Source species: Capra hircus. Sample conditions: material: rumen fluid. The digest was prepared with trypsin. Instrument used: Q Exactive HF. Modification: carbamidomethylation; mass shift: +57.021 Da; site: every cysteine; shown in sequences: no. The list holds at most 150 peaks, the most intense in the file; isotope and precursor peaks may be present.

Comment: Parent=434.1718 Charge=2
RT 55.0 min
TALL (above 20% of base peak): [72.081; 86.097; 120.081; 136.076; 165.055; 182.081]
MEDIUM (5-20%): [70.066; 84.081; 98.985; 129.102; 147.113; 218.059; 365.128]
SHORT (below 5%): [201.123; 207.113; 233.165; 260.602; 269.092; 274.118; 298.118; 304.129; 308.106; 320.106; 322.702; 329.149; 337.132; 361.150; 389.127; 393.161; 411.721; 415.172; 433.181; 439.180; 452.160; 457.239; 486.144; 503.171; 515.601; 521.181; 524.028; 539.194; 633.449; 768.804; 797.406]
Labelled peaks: 120.081 -> imm(F), 182.081 -> y1, 136.076 -> imm(Y), 365.128 -> b3, 218.059 -> b2, 329.149 -> y2, 337.132 -> a3, 521.181 -> b5-H2O, 539.194 -> b5, 452.160 -> b4
ID: CGFSSFY
How sure: good
Calculated mass: 866.3269 Da
Mass error: +2.5 ppm
Explained intensity: 53%
Cleavages seen: 5 of 6
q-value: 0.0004